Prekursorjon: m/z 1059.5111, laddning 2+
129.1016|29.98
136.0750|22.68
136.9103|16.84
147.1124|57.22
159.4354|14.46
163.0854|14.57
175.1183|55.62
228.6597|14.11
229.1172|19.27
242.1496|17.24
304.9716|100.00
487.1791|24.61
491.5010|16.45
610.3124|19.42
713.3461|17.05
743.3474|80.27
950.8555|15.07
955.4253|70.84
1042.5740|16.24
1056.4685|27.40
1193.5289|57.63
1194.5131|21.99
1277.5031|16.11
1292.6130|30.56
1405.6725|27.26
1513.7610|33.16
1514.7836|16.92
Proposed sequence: DEQNLLLVHTPDMPENPR, probability 0.90
Modified residues: none
Formula: C90H144N26O31S
Precursor error: -6.4 ppm
Matched intensity: 46%
Backbone bonds with an ion: 8 of 17
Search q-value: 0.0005
Observed mass: 2117.008 Da
Fragment ions:
| m/z | ion |
|---|---|
| 743.3474 | y6 |
| 955.4253 | y8 |
| 1193.5289 | y10 |
| 175.1183 | y1 |
| 1292.6130 | y11 |
| 1056.4685 | y9 |
| 1405.6725 | y12 |
| 487.1791 | b4 |
| 713.3461 | b6 |

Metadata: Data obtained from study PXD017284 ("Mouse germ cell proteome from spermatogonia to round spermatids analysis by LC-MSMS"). The sample was obtained from Mus musculus. Digest: trypsin. Instrument used: Q Exactive HF. Fragmentation used: HCD.